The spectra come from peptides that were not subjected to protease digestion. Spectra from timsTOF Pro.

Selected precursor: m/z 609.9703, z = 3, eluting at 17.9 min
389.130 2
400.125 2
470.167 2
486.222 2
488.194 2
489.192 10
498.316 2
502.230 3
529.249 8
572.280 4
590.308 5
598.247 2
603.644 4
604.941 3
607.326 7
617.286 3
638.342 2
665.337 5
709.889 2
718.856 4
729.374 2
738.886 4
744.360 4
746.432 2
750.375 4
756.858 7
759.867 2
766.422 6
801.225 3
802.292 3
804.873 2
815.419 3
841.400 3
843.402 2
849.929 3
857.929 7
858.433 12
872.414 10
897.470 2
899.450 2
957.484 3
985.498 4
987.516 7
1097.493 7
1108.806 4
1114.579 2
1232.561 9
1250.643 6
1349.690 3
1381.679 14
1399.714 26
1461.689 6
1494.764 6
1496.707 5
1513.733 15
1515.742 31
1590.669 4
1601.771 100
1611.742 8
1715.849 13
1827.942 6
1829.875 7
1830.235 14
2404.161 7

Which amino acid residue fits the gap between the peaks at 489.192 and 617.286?
Subtraction gives 128.094, which matches the residue mass of lysine (K) (128.095).

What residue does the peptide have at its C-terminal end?
The residue is alanine (A).

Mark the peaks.
489.192 (y4), 617.286 (y5 +K), 858.433 (y7 +QI), 1114.579 (y9 +QK), 607.326 (y10++ +V), 1399.714 (y12 +AD), 1601.771 (y14 +SD), 857.929 (y15++ +L), 738.886 (b13++), 841.400 (y7-NH3), 389.130 (internal-SDAD)

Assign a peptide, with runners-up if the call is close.
(ac)-ALSDADVQKQIKHMMA (99%)

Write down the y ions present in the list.
y4, y5, y7, y9, y10, y12, y14 and y15.

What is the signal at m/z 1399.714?
The ion y12 accounts for m/z 1399.714: the last 12 residues (ADVQKQIKHMMA), charge 1+.

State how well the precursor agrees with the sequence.
Error in ppm: -7.0 (calculated m/z 609.9746).

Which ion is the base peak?
m/z 1601.771 is y14: the last 14 residues (SDADVQKQIKHMMA), charge 1+.